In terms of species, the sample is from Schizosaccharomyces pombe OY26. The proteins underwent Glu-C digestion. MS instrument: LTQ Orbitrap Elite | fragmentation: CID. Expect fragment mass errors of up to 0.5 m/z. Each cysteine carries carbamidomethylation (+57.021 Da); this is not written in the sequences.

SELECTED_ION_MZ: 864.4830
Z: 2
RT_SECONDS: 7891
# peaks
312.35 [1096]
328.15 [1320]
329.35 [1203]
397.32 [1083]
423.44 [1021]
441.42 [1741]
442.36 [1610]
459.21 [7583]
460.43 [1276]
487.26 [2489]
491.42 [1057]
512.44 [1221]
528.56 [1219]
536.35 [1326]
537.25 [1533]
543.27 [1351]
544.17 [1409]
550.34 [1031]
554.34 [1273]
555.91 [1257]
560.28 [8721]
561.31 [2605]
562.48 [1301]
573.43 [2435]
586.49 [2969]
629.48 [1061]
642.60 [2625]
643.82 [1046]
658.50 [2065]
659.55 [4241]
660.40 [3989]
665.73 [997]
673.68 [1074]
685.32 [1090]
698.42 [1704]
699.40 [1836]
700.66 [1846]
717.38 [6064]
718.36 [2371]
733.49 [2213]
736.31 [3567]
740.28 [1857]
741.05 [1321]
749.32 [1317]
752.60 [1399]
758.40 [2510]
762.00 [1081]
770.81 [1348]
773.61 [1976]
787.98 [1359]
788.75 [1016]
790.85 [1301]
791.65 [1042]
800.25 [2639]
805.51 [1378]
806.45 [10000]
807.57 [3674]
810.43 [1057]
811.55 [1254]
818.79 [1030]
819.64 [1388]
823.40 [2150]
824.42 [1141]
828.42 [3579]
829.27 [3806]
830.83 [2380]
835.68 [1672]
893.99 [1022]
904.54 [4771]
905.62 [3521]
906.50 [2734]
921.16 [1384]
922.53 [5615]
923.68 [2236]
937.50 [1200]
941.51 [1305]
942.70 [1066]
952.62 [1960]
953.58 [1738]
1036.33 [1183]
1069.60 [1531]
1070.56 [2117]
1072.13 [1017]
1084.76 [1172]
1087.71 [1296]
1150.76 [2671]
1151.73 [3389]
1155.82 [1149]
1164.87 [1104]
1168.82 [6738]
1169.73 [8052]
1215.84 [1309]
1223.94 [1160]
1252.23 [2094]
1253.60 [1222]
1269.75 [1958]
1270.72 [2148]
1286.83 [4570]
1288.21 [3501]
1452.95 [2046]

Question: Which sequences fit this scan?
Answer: QLSIPVNAVFVTPLTE - near certain, 99%

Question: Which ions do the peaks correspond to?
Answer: 312.35 = b_3-NH3; 459.21 = y_4; 560.28 = y_5; 561.31 = y_5 M+1; 659.55 = y_6; 752.60 = b_7; 805.51 = b_8-H2O; 806.45 = y_7; 807.57 = y_7 M+1; 823.40 = b_8; 824.42 = b_8 M+1; 904.54 = b_9-H2O; 922.53 = b_9; 923.68 = b_9 M+1; 1069.60 = b_10; 1150.76 = b_11-H2O; 1151.73 = b_11-NH3; 1168.82 = b_11; 1269.75 = b_12; 1286.83 = y_12

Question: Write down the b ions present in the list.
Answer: b7, b8, b9, b10, b11 and b12.

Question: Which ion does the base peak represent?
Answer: m/z 806.45, ion y_7, the last 7 residues (FVTPLTE), charge 1+.

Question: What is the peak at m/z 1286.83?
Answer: m/z 1286.83 = y_12; the last 12 residues (PVNAVFVTPLTE), charge 1+.

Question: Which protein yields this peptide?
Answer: Putative aminopeptidase C13A11.05 (SPAC13A11.05, Q09735), residues 319 to 334.